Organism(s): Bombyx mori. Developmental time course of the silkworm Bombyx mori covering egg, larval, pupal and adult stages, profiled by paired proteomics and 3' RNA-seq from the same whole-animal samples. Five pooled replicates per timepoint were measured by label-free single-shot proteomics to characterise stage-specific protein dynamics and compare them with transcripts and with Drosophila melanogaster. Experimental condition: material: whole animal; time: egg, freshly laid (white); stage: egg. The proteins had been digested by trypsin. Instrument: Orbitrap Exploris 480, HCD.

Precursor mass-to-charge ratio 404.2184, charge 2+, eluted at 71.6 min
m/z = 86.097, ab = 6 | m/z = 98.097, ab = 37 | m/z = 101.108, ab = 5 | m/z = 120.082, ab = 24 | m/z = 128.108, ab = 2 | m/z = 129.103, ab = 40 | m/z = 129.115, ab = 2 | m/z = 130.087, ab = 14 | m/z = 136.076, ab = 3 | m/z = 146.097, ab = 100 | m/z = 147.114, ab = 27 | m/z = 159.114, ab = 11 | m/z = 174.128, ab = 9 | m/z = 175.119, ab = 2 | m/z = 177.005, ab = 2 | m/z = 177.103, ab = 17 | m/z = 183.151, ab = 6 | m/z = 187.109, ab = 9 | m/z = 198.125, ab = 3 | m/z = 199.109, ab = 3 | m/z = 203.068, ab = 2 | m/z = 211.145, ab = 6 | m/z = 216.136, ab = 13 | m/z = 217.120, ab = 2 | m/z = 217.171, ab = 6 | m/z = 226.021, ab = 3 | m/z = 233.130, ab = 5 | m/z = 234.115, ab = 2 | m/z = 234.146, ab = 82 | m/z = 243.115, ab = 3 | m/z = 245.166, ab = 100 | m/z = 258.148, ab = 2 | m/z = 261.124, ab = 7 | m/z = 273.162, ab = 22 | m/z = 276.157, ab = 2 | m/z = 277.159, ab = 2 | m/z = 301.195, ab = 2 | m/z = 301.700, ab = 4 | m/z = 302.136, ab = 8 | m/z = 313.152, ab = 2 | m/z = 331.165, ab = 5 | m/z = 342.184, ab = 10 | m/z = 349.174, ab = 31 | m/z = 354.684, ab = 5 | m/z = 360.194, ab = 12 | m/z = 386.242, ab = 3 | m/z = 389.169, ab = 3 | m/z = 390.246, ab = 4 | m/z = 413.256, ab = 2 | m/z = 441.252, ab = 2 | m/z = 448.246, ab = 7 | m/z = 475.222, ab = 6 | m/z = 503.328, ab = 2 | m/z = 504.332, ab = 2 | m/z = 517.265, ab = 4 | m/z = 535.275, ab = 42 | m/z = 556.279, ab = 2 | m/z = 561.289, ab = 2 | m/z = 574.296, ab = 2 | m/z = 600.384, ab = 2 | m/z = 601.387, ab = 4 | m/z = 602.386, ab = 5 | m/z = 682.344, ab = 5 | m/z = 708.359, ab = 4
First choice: (+26)-VFSVDSK 0.85
Modifications: an acetaldehyde adduct on the N-terminus; Calculated mass: 806.4174 Da; Error: +6.0 ppm; Share of listed intensity explained: 68%; Precursor neutral mass: 806.422 Da; Order not shown by the fragments: none
Ion assignments: 245.166 is a2 | 234.146 is y2 | 535.275 is y5 | 129.103 is y1-18 | 98.097 is a1 | 349.174 is y3 | 147.114 is y1 | 120.082 is immonium F | 273.162 is b2 | 130.087 is y1-17 | 216.136 is y2-18 | 360.194 is b3 | 159.114 is internal SV-28 | 342.184 is b3-18 | 187.109 is internal SV | 302.136 is internal SVD | 448.246 is y4 | 331.165 is y3-18 | 101.108 is immonium K | 682.344 is y6 | 517.265 is y5-18 | 389.169 is internal SVDS | 203.068 is internal DS | 217.120 is y2-17 | 441.252 is b4-18 | 556.279 is b5-18 | 574.296 is b5